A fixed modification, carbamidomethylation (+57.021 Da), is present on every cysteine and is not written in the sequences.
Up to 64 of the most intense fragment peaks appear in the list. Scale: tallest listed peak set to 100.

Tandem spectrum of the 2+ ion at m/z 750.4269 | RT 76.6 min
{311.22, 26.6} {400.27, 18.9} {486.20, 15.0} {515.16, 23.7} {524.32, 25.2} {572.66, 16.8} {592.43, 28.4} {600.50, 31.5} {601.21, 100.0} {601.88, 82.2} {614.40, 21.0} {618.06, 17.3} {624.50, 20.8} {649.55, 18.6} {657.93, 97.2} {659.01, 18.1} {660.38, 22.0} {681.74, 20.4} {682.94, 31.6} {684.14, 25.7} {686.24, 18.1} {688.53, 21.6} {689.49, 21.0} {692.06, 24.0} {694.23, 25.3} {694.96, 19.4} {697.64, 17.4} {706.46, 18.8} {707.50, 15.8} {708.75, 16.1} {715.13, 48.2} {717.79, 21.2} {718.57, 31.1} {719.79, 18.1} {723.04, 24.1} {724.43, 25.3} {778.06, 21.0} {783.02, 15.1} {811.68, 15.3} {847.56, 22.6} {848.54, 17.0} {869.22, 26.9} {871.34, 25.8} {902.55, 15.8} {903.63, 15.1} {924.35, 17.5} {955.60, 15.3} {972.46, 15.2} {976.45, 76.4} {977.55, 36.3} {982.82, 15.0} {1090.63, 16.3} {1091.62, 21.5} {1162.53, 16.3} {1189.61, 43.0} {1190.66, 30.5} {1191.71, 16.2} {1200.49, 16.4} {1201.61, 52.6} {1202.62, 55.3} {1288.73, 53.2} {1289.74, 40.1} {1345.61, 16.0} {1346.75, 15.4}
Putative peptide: VR(+10)AWGPGLEGGVVGK(+8) (prob. 0.99)
Modified residues: a heavy SILAC label on R2 and a heavy SILAC label on K15
Molecular formula: C55[13C]12H108N14[15N]6O18
Precursor mass error: +1.2 ppm
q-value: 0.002
Taxon: Homo sapiens
What each peak is:
{311.22, 26.6} [y3] {400.27, 18.9} [?] {486.20, 15.0} [?] {515.16, 23.7} [?] {524.32, 25.2} [y6] {572.66, 16.8} [?] {592.43, 28.4} [?] {600.50, 31.5} [?] {601.21, 100.0} [?] {601.88, 82.2} [?] {614.40, 21.0} [?] {618.06, 17.3} [y13++] {624.50, 20.8} [?] {649.55, 18.6} [?] {657.93, 97.2} [?] {659.01, 18.1} [?] {660.38, 22.0} [b6-NH3] {681.74, 20.4} [?] {682.94, 31.6} [?] {684.14, 25.7} [?] {686.24, 18.1} [?] {688.53, 21.6} [?] {689.49, 21.0} [?] {692.06, 24.0} [?] {694.23, 25.3} [?] {694.96, 19.4} [?] {697.64, 17.4} [?] {706.46, 18.8} [?] {707.50, 15.8} [?] {708.75, 16.1} [?] {715.13, 48.2} [?] {717.79, 21.2} [?] {718.57, 31.1} [?] {719.79, 18.1} [?] {723.04, 24.1} [?] {724.43, 25.3} [?] {778.06, 21.0} [?] {783.02, 15.1} [?] {811.68, 15.3} [?] {847.56, 22.6} [b8] {848.54, 17.0} [?] {869.22, 26.9} [?] {871.34, 25.8} [?] {902.55, 15.8} [y10-H2O] {903.63, 15.1} [?] {924.35, 17.5} [?] {955.60, 15.3} [?] {972.46, 15.2} [?] {976.45, 76.4} [b9] {977.55, 36.3} [y11] {982.82, 15.0} [?] {1090.63, 16.3} [b11] {1091.62, 21.5} [?] {1162.53, 16.3} [?] {1189.61, 43.0} [b12] {1190.66, 30.5} [b12 M+1] {1191.71, 16.2} [?] {1200.49, 16.4} [?] {1201.61, 52.6} [?] {1202.62, 55.3} [?] {1288.73, 53.2} [b13] {1289.74, 40.1} [b13 M+1] {1345.61, 16.0} [b14] {1346.75, 15.4} [b14 M+1]

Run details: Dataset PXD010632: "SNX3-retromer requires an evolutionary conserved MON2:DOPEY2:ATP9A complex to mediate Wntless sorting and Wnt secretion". The sample under study is from Homo sapiens. Recorded for this sample: strain: RPE-1; material: cell lysate; extract: GFP nanotrap immunoprecipitation; silac channels: GFP (light), GFP-SNX3 (medium), GFP-SNX12 (heavy). The peptides result from digestion with trypsin. The instrument was LTQ Orbitrap Velos, and the fragmentation method was CID. Low-resolution MS/MS; allow 0.5 m/z on fragment masses.